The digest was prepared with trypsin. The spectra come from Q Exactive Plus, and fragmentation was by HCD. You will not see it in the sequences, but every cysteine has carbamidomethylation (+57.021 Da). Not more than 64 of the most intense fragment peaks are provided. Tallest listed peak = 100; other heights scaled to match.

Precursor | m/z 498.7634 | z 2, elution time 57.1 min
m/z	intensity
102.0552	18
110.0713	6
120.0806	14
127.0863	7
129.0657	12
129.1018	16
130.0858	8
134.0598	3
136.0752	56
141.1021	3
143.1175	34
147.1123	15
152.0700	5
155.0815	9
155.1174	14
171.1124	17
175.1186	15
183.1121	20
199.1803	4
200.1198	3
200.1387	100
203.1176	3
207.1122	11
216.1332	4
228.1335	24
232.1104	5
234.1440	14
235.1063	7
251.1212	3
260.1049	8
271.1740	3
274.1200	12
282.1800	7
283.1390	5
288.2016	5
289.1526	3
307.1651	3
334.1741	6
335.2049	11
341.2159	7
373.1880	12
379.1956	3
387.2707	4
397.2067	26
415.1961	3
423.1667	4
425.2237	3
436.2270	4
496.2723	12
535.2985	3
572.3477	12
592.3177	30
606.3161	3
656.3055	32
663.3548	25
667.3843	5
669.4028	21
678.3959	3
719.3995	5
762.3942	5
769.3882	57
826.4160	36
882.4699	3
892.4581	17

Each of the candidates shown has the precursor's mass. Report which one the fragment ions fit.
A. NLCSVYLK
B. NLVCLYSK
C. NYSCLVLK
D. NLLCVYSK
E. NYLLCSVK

Option D: NLLCVYSK. Matched b and y ions per candidate: 4 for A, 6 for B, 3 for C, 9 for D and 4 for E.

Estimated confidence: confident
Fragment assignments: 129.10 y1-H2O, 130.09 y1-NH3, 136.08 imm Y, 147.11 y1, 200.14 a2, 216.13 y2-H2O, 228.13 b2, 232.11 int. CV-CO, 234.14 y2, 260.10 int. CV, 274.12 int. LC, 341.22 b3, 373.19 int. LCV, 379.20 y3-H2O, 397.21 y3, 423.17 int. CVY, 496.27 y4, 656.31 y5, 769.39 y6, 882.47 y7
Probable co-eluting peptide: AVYAGVNFR, 2+, precursor 498.77. Ions: 171.11 b2, 175.12 y1, 334.17 b3, 436.23 y3, 535.30 y4, 592.32 y5, 663.35 y6, 826.42 y7